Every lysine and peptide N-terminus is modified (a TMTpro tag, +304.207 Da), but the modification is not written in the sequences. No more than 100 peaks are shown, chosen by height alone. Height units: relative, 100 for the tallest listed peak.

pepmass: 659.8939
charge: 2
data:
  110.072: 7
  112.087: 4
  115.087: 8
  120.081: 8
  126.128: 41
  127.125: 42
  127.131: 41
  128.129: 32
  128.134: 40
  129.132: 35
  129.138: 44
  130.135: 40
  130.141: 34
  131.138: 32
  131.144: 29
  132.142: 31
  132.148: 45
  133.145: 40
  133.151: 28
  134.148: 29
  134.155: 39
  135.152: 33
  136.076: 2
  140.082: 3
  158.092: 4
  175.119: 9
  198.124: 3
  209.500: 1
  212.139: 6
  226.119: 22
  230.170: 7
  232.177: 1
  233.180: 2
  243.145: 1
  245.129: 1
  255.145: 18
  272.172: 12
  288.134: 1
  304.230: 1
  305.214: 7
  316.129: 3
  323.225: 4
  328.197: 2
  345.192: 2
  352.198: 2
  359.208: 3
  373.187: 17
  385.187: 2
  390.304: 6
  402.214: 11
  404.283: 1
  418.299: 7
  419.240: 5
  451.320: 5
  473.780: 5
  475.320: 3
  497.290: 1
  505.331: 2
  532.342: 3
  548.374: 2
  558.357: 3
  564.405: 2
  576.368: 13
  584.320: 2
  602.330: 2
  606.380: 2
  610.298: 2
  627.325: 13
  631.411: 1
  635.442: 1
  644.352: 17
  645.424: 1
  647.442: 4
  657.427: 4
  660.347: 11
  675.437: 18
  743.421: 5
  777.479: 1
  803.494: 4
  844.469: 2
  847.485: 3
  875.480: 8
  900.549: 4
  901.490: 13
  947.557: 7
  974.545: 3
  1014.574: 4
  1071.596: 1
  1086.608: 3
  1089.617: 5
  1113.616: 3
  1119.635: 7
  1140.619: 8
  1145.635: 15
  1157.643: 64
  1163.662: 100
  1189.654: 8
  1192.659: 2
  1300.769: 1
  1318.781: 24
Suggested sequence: LGTVPQFPR [99%]
Modified residues: only the fixed ones
Formula: C55[13C]7H100N14[15N]2O15
Bond coverage: 7 of 8
Source protein: Basement membrane-specific heparan sulfate proteoglycan core protein (HSPG2, P98160)
Residues: 189-197
Protein's organism: Homo sapiens
Order not shown by the fragments: P5-Q6
Fragment matches:
imm(R-NH3)	112.087
imm(F)	120.081
reporter	126.128
reporter	127.125
reporter	127.131
reporter	128.129
reporter	128.134
reporter	129.132
reporter	129.138
reporter	130.135
reporter	130.141
reporter	131.138
reporter	131.144
reporter	132.142
reporter	132.148
reporter	133.145
reporter	133.151
reporter	134.148
reporter	134.155
reporter	135.152
y1-NH3	158.092
y1	175.119
y2-NH3	255.145
y2	272.172
whole tag	305.214
internal PQF	373.187
a1	390.304
y3-NH3	402.214
b1	418.299
y3	419.240
b2	475.320
a3	548.374
b3-H2O	558.357
b3	576.368
y5-NH3	627.325
y5	644.352
a4	647.442
b4-H2O	657.427
b4	675.437
y6	743.421
y7	844.469
b6	900.549
y8	901.490
prec	1318.781

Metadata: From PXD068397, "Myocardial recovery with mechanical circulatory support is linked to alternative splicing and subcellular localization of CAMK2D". The sample was prepared from Homo sapiens. Peptides were produced with trypsin as the protease. MS used: Q Exactive HF-X. The software merged each recognised isotope cluster into one peak at charge 1.